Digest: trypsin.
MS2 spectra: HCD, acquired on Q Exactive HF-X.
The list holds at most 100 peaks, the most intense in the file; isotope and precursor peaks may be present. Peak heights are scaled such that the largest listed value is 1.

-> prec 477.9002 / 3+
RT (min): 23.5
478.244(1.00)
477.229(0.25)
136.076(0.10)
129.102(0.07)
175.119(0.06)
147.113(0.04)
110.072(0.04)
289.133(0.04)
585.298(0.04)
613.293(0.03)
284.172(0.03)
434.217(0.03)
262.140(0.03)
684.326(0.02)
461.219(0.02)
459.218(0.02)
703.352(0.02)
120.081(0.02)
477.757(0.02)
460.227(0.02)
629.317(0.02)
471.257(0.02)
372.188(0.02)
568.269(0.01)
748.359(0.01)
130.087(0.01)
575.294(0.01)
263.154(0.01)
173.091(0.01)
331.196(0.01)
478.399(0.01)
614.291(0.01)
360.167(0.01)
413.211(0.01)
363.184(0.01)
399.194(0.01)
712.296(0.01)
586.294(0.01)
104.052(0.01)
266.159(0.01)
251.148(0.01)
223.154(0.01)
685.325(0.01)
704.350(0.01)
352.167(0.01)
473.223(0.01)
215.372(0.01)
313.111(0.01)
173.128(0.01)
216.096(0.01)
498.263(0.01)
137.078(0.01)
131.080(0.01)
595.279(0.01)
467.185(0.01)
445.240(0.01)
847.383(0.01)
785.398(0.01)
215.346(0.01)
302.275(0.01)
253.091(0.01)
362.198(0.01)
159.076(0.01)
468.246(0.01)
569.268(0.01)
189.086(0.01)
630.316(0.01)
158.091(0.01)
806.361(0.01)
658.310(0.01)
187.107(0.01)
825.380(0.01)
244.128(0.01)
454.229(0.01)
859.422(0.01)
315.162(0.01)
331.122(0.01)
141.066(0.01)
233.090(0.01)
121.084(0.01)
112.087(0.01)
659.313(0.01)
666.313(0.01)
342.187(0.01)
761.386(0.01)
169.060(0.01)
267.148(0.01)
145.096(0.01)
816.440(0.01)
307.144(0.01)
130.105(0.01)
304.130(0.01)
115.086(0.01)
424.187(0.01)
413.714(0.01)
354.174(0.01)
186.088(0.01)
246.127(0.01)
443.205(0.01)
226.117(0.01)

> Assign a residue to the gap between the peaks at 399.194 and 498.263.
For a gap of 99.069, the match is valine (V), with residue mass 99.068.

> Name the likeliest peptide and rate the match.
KAGDVNYADVDHK
Assignment confidence: 0.99

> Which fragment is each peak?
mz,ion
147.113,y1 +K
284.172,y2 +H
399.194,y3 +D
498.263,y4 +V
613.293,y5 +D
684.326,y6 +A
847.383,y7 +Y
372.188,b4
471.257,b5 +V
585.298,b6 +N
748.359,b7 +Y
129.102,y1-18
130.087,y1-17
266.159,y2-18
267.148,y2-17
595.279,y5-18
666.313,y6-18
120.081,b3-18^2+
354.174,b4-18
454.229,b5-17
568.269,b6-17
467.185,DVDH internal
110.072,imm H
136.076,imm Y
130.105,y1-18 13C
137.078,imm Y 13C
569.268,b6-17 13C
685.325,y6 13C

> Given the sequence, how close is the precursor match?
The theoretical m/z is 477.9003, which gives an error of -0.2 ppm.

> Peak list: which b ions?
b4, b5, b6 and b7.

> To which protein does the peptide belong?
RRM domain-containing protein (Esi_0053_0089, D8LPT5), residues 216 to 228.